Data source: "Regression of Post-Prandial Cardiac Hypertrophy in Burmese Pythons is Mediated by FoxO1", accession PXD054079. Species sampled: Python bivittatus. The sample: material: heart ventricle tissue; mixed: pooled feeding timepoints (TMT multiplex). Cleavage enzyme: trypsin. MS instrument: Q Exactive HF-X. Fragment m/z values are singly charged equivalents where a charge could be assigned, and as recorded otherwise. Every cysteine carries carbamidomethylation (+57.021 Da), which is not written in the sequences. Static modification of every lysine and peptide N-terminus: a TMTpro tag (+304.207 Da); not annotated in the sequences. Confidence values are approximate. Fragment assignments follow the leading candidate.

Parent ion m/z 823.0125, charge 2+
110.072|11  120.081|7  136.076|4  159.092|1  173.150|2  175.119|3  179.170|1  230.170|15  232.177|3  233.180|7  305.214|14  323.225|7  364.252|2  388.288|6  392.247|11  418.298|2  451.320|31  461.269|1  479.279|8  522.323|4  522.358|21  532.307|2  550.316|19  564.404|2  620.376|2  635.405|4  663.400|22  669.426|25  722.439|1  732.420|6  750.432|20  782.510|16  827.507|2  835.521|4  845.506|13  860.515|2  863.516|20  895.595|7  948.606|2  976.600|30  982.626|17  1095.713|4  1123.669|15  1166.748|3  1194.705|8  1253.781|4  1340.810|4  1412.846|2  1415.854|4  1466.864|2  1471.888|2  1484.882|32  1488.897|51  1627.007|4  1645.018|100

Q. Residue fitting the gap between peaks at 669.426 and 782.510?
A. It works out to 113.084, which fits leucine or isoleucine (L/I) (residue mass 113.084).

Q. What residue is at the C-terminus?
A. K, that is, lysine.

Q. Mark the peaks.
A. y1 451.320 | y2 522.358 | y3 669.426 | y4 782.510 | y5 895.595 | y6 982.626 | y7 1095.713 | y8 1166.748 | y9 1253.781 | b1 392.247 | b2 479.279 | b3 550.316 | b4 663.400 | b5 750.432 | b6 863.516 | b7 976.600 | b8 1123.669 | b9 1194.705 | b2-H2O 461.269 | b3-H2O 532.307 | b5-H2O 732.420 | b6-H2O 845.506 | a1 364.252 | a3 522.323 | a4 635.405 | a5 722.439 | a6 835.521 | a7 948.606 | precursor 1645.018 | imm. F 120.081 | intact tag 305.214

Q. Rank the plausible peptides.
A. SSAISLLFAK
ID confidence: 99%